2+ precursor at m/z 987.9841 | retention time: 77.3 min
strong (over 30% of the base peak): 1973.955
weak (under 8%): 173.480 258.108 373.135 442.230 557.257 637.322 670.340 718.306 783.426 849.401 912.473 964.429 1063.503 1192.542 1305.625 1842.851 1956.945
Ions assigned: 637.322 = y5, 849.401 = y7, 964.429 = y8, 1063.503 = y9, 1192.542 = y10, 1305.625 = y11, 557.257 = b5, 670.340 = b6, 783.426 = b7, 912.473 = b8
What it could be:
* ALDQEIIEVDPDTKEM[Oxidation]L - 90%
Modified residues: oxidation on M16; Calculated monoisotopic mass: 1973.9503 Da; Error: +1.7 ppm; Matched intensity: 16%; Protein: Small ribosomal subunit protein eS17 (RPS17, P08708); Residues: 90-106; Species: Homo sapiens; Order not fixed by the main ion series: A1-E5, P11-D12, T13-L17

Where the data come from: Taxonomy: Homo sapiens. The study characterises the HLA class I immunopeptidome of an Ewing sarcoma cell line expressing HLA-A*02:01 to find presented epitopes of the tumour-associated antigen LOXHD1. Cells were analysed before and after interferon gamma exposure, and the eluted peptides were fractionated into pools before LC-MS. Sample details: run type: fraction series; strain: SK-N-MC expressing HLA-A*02:01; material: cells; health: Ewing sarcoma; treatment: untreated; extract: HLA class I peptides (bb7.2 immunoprecipitation); fraction: 8. Data were acquired on peptides that had not been treated with a protease. These spectra were measured on Orbitrap Fusion.